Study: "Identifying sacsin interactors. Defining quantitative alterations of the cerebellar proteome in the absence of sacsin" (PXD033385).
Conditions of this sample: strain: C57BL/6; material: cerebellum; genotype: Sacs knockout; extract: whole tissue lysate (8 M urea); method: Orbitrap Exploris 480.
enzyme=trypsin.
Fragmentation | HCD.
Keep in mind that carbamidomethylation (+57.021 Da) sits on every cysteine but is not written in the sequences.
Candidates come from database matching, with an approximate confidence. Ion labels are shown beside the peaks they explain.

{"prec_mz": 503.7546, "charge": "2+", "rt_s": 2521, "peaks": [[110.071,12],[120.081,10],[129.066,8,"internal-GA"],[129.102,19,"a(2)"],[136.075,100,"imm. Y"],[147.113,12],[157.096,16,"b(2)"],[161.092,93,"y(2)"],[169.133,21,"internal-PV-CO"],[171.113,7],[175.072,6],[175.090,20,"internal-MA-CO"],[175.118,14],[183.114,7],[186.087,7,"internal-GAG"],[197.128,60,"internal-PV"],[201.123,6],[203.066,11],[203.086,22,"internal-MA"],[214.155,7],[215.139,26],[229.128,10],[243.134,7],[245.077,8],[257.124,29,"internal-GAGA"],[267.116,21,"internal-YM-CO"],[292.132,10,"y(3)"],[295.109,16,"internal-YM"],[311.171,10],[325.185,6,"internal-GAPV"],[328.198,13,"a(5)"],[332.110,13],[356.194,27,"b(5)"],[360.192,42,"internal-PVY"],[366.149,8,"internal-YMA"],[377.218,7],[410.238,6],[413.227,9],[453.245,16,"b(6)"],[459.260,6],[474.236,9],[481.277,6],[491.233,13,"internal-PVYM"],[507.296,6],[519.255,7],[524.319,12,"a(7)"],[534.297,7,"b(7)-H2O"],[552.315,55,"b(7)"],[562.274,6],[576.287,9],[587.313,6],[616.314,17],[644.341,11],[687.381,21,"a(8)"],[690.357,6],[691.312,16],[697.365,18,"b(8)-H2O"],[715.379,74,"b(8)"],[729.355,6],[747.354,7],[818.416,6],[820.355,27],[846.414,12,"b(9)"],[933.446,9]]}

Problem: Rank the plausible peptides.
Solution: VGAGAPVYMAA
Posterior probability: 0.99
Competing matches: -

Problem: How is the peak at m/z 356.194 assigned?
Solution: It is b(5) at m/z 356.194: the first 5 residues (VGAGA), charge 1+.